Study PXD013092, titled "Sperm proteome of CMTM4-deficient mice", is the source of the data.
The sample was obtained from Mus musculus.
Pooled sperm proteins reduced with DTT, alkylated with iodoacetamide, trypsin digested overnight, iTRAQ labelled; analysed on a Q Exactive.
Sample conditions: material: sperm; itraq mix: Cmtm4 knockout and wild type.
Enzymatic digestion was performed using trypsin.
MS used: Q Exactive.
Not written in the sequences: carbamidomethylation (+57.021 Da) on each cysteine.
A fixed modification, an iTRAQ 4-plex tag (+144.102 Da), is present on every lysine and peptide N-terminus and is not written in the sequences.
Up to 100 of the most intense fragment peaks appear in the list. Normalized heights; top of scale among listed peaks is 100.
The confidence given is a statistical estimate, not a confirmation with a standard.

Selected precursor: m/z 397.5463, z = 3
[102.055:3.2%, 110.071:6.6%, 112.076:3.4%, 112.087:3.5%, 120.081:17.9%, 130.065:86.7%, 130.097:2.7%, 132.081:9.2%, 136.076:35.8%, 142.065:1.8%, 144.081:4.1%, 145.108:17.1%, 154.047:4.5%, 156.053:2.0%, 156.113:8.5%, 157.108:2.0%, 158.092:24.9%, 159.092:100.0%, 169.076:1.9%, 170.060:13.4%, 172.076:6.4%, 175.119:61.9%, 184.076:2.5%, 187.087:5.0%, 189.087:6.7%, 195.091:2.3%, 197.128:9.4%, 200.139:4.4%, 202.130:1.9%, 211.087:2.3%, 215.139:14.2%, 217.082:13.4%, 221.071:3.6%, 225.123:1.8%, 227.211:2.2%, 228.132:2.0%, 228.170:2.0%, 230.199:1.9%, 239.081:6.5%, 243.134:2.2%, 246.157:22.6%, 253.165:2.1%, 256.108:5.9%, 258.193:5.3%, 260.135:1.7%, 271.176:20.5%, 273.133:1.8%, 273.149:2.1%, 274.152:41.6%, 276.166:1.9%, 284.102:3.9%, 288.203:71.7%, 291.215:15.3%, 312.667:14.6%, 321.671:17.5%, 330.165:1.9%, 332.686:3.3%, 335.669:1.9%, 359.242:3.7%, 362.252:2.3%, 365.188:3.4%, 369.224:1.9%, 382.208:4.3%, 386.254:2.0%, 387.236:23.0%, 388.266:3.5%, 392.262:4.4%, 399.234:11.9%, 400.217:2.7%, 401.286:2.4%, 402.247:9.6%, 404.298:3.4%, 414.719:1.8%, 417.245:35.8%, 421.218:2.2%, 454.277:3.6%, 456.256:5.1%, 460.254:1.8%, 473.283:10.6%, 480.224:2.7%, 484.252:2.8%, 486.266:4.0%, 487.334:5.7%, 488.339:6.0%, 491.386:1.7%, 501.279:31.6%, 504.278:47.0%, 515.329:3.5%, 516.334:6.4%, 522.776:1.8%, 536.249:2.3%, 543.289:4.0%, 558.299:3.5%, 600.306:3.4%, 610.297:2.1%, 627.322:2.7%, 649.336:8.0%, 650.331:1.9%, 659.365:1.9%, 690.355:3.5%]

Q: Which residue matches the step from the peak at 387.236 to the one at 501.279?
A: The separation is 114.043, consistent with asparagine (N) at residue mass 114.043.

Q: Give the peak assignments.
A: 175.119 (y1 +R); 288.203 (y2 +L); 417.245 (y3 +E); 504.278 (y4 +S); 690.355 (y5 +W); 274.152 (b1 +E); 387.236 (b2 +L); 501.279 (b3 +N); 157.108 (y1-H2O); 158.092 (y1-NH3); 271.176 (y2-NH3); 399.234 (y3-H2O); 400.217 (y3-NH3); 486.266 (y4-H2O); 369.224 (b2-H2O); 484.252 (b3-NH3); 246.157 (a1); 359.242 (a2); 473.283 (a3); 189.087 (internal SE-CO); 200.139 (internal LN-CO); 215.139 (internal EL-CO); 217.082 (internal SE); 225.123 (internal EL-H2O); 228.132 (internal LN); 243.134 (internal EL); 330.165 (internal SEL); 102.055 (E immonium); 112.087 (R-NH3 immonium); 159.092 (W immonium); 145.108 (tag ion)

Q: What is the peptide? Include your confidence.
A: ELNWSELR, almost certain, 99%

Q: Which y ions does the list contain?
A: y1, y2, y3, y4 and y5.

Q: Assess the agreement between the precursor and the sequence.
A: We calculate m/z 397.5477, so the error is -3.6 ppm.